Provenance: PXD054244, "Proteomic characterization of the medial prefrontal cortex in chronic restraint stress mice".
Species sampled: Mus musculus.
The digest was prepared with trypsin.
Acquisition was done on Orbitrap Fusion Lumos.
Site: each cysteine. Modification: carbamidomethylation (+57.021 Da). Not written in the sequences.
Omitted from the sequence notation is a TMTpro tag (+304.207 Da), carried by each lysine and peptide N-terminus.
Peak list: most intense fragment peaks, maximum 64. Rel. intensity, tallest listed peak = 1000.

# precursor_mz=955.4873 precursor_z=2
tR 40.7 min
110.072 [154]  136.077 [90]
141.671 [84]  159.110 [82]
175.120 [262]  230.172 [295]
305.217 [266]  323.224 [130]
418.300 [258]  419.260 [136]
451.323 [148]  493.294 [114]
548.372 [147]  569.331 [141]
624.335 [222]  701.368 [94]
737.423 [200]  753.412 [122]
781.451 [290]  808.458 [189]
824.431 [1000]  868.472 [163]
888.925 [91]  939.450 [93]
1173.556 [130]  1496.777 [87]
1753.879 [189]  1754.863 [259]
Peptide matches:
1) STMLAYDASSIQYR: firm
PTMs: only the fixed ones
Calculated mass: 1908.9576 Da
Mass error: +1.3 ppm
Matched intensity: 47%
Measured neutral mass: 1908.960 Da
Residues whose order the peaks leave open: S1-T2, A8-Y13
Peak labels: immonium Y at 136.077, y1 at 175.120, intact tag at 305.217, b2 at 493.294, b3 at 624.335, b4 at 737.423, b5 at 808.458, y7 at 824.431, y8 at 939.450, y10 at 1173.556